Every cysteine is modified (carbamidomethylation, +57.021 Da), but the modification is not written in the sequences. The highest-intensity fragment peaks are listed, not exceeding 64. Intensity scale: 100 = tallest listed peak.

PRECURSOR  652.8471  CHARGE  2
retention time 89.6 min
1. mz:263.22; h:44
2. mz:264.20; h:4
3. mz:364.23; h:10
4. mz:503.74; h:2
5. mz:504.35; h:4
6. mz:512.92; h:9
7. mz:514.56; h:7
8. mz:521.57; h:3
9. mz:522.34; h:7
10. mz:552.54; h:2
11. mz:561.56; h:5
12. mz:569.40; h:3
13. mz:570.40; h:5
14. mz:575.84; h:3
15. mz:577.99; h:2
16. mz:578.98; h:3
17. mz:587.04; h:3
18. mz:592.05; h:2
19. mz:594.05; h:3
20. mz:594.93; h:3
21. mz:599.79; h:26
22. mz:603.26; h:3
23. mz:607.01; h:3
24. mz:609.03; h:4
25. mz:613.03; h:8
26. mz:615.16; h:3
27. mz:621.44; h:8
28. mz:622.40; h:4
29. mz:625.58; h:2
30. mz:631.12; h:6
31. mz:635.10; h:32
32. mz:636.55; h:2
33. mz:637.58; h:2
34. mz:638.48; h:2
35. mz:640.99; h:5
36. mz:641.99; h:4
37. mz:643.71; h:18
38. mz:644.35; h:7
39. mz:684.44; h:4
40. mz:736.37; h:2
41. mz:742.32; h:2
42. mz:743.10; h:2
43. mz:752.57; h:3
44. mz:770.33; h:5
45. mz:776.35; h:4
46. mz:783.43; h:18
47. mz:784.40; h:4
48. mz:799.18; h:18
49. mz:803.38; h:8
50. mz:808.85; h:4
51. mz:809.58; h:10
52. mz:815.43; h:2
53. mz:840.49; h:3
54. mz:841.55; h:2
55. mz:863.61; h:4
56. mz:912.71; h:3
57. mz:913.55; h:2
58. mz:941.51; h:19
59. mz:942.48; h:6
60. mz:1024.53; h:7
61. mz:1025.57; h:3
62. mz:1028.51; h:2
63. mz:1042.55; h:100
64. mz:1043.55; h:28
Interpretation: RLGLEDVGTTPF 99%
Share of listed intensity explained: 57% | Bond coverage: 6 of 11 | Order not shown by the fragments: R1-E5, P11-F12
Annotation:
1042.55,b10
263.22,y2
1043.55,b10 isotope
941.51,b9
643.71,precursor-H2O^2
783.43,b7
364.23,y3
512.92,b10-H2O^2
621.44,y6
522.34,y5
1024.53,b10-H2O
942.48,b9 isotope
684.44,b6
784.40,b7 isotope
504.35,y5-H2O
622.40,y6 isotope
603.26,y6-H2O
569.40,b5
840.49,b8
841.55,b8 isotope
736.37,y7

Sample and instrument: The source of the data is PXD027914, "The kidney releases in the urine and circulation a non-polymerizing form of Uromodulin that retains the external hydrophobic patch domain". Sample source (organism): Homo sapiens. Recorded for this sample: method: Orbitrap Fusion Lumos, chymotrypsin digest, CID. Protease used: chymotrypsin. The fragments were produced by CID. Fragment tolerance: 0.5 m/z.